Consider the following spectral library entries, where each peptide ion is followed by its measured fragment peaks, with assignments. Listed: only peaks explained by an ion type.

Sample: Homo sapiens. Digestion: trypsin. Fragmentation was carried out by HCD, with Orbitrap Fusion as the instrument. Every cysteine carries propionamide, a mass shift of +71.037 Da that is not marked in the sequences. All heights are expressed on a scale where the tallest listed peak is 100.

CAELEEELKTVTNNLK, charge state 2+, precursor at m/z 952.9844
147.06 27 a1
147.11 16 y1
201.09 4 int AE
201.13 5 int TV
215.14 7 int EL-CO
218.10 35 a2
225.12 4 int EL-H2O
242.19 5 y2-H2O
243.13 7 int EL
246.09 53 b2
259.10 4 int EE
260.20 8 y2
372.18 5 int ELE
375.13 100 b3
388.14 5 int EEE
460.23 7 a4
488.22 11 b4
488.28 10 y4
589.34 23 y5
617.26 11 b5
688.40 15 y6
789.45 23 y7
875.34 8 b7
917.54 18 y8
1030.63 13 y9
1159.66 15 y10
1288.72 17 y11
1298.63 11 b11-H2O
1417.77 17 y12
1530.84 12 y13
Probability correct: 90%